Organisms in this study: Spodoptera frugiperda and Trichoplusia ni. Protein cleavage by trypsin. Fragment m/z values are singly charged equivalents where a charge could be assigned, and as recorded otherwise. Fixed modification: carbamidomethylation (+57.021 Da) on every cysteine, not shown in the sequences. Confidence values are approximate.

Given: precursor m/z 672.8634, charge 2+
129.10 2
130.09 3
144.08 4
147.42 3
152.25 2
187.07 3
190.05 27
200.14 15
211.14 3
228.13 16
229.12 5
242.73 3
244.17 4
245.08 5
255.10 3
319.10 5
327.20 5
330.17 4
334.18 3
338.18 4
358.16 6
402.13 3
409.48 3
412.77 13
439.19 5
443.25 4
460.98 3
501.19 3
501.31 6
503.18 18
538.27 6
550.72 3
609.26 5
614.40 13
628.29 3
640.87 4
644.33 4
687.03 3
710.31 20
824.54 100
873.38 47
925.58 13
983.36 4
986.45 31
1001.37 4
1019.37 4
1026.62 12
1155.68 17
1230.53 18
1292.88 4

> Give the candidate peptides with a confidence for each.
(ac)-M(ox)ETTPLLTRPK, 99%

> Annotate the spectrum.
  824.54 y7
  190.05 b1
  503.18 b4-H2O
  1155.68 y10
  614.40 y5
  925.58 y8
  412.77 y7^2
  1026.62 y9
  501.31 y4
  319.10 b2
  244.17 y2
  402.13 b3-H2O
  211.14 internal-PL
  255.10 b2-CH4SO
  130.09 y1-NH3
  129.10 y1-H2O

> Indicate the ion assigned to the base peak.
The ion at m/z 824.54 is y7, corresponding to the last 7 residues (PLLTRPK), charge 1+.

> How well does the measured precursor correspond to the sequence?
The theoretical m/z is 672.8632, which gives an error of +0.3 ppm.

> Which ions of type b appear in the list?
b1 and b2.